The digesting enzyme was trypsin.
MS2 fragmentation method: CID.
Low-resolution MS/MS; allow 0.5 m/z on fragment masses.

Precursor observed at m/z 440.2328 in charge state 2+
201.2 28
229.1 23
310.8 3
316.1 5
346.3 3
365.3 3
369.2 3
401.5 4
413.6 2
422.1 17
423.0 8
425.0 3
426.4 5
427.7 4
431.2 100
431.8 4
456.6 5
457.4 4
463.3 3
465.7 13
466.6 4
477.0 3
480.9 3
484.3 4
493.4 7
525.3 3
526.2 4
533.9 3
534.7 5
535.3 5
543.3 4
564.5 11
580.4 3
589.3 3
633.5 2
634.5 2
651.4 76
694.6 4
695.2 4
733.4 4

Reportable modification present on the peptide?
None.

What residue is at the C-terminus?
Lysine, symbol K.

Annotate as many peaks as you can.
y3+ +AQK = 346.3 | y4+ +F = 493.4 | y5+ +A = 564.5 | y6+ +S = 651.4 | b2+ +DL = 229.1 | b3+ +S = 316.1 | b7+ = 733.4 | b4-H2O+ = 369.2 | a2+ = 201.2 | precursor-H2O++ = 431.2

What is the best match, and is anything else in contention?
DLSAFAQK
Estimated confidence: 0.99

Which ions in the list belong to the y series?
y3, y4, y5 and y6.